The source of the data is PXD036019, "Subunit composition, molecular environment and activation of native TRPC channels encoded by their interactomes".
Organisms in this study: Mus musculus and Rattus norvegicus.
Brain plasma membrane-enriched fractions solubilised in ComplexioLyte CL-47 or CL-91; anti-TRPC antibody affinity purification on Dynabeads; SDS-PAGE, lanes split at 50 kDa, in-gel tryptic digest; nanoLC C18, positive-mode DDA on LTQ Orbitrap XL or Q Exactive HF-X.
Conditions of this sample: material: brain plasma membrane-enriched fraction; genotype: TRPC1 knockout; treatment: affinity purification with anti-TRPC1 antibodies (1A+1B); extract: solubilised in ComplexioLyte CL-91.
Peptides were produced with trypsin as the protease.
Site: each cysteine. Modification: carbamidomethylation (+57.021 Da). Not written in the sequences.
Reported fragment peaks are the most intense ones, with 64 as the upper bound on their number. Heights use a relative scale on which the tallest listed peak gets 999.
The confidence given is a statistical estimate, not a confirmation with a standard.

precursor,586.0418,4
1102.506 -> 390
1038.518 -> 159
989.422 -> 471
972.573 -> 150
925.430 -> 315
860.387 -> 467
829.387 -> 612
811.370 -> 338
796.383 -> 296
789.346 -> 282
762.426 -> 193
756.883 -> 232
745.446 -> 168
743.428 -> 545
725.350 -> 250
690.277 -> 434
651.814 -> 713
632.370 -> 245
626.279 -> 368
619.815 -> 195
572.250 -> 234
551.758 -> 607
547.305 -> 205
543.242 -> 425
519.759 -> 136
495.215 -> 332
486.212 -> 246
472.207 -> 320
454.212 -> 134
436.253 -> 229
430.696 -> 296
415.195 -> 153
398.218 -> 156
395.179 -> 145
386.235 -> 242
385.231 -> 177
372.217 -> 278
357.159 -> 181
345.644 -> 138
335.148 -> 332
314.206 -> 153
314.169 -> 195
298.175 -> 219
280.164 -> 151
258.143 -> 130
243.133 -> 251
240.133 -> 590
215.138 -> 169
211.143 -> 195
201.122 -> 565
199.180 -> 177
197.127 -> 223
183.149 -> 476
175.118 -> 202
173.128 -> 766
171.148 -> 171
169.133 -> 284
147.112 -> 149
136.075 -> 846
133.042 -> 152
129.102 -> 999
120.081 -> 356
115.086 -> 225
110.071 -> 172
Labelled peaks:
- y1 +R, 175.118
- y2 +C, 335.148
- y3 +H, 472.207
- y4 +A, 543.242
- y5 +M[Oxidation], 690.277
- y5(2+), 345.644
- y6 +V, 789.346
- y6(2+), 395.179
- y7 +A, 860.387
- y7(2+), 430.696
- y8 +E, 989.422
- y8(2+), 495.215
- y9 +L, 1102.506
- y9(2+), 551.758
- y11(2+) +SI, 651.814
- y13(2+) +PL, 756.883
- b2 +EK, 258.143
- b7, 829.387
- b7(2+), 415.195
- y5-64, 626.279
- y6-64, 725.350
- y7-64, 796.383
- y8-64, 925.430
- y8-18(2+), 486.212
- y9-64, 1038.518
- y9-64(2+), 519.759
- y11-64(2+), 619.815
- b2-18, 240.133
- b4-18, 436.253
- b7-18, 811.370
- internal PV-28, 169.133
- internal LS-28, 173.128
- internal PL-28, 183.149
- internal PV, 197.127
- internal LS, 201.122
- internal PL, 211.143
- internal LE-28, 215.138
- internal LE, 243.133
- internal PLS-18, 280.164
- internal PLS, 298.175
- internal LEA, 314.169
- internal LSI, 314.206
- internal PVC, 357.159
- internal PVCTN, 572.250
- imm(H), 110.071
- imm(C(cam)), 133.042
Peptide call: EKPVCTNPLSILEAVM[Oxidation]AHCR (confidence 0.99)
Calculated mass: 2340.1388 Da
Residues whose order the peaks leave open: E1-K2, P3-N7, P8-L9, S10-I11